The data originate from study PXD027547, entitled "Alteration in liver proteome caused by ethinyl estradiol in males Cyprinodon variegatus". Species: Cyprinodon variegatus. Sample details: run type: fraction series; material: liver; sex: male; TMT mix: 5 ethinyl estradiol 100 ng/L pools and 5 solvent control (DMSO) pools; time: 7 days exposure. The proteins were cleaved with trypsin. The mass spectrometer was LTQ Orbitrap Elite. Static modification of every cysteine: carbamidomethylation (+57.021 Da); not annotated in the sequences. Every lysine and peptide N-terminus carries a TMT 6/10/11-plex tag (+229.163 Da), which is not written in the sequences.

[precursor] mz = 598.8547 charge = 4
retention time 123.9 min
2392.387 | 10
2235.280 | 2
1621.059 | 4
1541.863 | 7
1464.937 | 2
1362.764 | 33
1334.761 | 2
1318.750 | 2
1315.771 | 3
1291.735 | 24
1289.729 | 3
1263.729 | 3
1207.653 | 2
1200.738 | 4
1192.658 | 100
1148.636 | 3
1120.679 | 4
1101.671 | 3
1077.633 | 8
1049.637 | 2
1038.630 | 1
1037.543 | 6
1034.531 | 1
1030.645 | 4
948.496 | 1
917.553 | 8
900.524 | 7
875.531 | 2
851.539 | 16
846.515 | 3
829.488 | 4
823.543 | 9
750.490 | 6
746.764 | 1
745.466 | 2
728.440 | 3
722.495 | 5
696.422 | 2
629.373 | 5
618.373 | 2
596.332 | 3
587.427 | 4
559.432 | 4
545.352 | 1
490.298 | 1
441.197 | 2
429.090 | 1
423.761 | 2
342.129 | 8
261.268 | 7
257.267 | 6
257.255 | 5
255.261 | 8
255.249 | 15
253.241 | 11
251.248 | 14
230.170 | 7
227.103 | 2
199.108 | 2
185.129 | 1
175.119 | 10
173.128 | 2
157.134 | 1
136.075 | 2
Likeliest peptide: KYTPEDVAIATVTTLRR (near certain)
Modifications: only the fixed ones
Precursor error: +0.2 ppm
Intensity explained: 74%
Backbone bonds with an ion: 12 of 16
Neutral mass: 2391.390 Da
Assigned peaks: y1 175.119, y4 545.352, y6 745.466, y7 846.515, y7²⁺ 423.761, y8 917.553, y9 1030.645, y10 1101.671, y11 1200.738, y12 1315.771, y14 1541.863, b1 587.427, b2 750.490, b3 851.539, b5 1077.633, b6 1192.658, b7 1291.735, b8 1362.764, y5-NH3 629.373, y6-NH3 728.440, y7-NH3 829.488, y8-NH3 900.524, a1 559.432, a2 722.495, a3 823.543, a5 1049.637, a7 1263.729, precursor 2392.387, int. AI-CO 157.134, int. AI 185.129, int. TP 199.108, int. PE 227.103, int. PED 342.129, int. PEDV 441.197, Imm-Y 136.075, whole tag 230.170